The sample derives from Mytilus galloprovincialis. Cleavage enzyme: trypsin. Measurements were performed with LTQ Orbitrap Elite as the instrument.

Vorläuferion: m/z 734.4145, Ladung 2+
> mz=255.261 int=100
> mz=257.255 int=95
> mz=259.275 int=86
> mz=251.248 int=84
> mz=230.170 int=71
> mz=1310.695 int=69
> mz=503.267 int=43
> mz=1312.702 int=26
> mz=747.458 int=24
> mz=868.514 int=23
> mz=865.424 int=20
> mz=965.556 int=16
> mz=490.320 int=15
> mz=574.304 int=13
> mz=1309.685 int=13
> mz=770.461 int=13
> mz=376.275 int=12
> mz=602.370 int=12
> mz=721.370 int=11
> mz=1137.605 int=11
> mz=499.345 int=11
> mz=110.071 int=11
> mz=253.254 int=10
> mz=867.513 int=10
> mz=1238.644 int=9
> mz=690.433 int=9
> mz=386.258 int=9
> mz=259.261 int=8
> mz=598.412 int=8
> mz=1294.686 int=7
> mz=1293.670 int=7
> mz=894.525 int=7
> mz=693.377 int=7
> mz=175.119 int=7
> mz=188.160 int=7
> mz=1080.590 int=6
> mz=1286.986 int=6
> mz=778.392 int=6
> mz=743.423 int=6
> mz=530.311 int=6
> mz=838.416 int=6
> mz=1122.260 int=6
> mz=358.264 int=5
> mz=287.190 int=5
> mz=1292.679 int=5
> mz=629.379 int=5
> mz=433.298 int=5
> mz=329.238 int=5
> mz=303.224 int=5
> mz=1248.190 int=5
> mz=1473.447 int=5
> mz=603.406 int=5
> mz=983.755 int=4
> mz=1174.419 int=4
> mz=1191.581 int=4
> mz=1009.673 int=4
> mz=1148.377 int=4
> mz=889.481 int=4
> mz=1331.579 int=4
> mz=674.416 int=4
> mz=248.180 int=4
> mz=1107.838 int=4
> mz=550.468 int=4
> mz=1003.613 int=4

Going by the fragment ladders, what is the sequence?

The neutral mass of the precursor (m/z 734.4145, 2+) is 1466.814 Da.

y series read C-terminus first; origin at water plus a proton (19.018):
y1 376.275: +357.257 = K(+229.16)
y2 433.298: +57.023 = G
y3 490.320: +57.022 = G
y4 603.406: +113.086 = L/I
y5 690.433: +87.027 = S
y6 747.458: +57.025 = G
y7 894.525: +147.067 = F
y8 965.556: +71.031 = A
y9 1080.590: +115.034 = D
y10 1137.605: +57.015 = G
Spacing between the final y ion and MH+: 330.22 = T with the terminal +229.16

b series | from N-terminus | start H+ (1.007):
b(n) 503.267: +502.260 = tentatively C(+57.02) + L/I, or S + W, after taking off the terminal +229.16, order unknown
b(n) 574.304: +71.037 = A
b(n) 721.370: +147.066 = F
b(n) 778.392: +57.022 = G
b(n) 865.424: +87.032 = S

The match is the peptide [+229.1629]-TGDAFGSLGGK[+229.1629]. Its calculated mass is 1466.813 Da. The ladders do not distinguish L from I.

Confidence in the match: confident, 99%
Ion assignments: 230.170 (intact tag); 503.267 (b3); 747.458 (y6); 865.424 (b7); 965.556 (y8); 490.320 (y3); 574.304 (b4); 376.275 (y1); 721.370 (b5); 1137.605 (y10); 690.433 (y5); 894.525 (y7); 693.377 (a5); 1080.590 (y9); 778.392 (b6); 358.264 (y1-H2O); 433.298 (y2); 303.224 (a1); 603.406 (y4)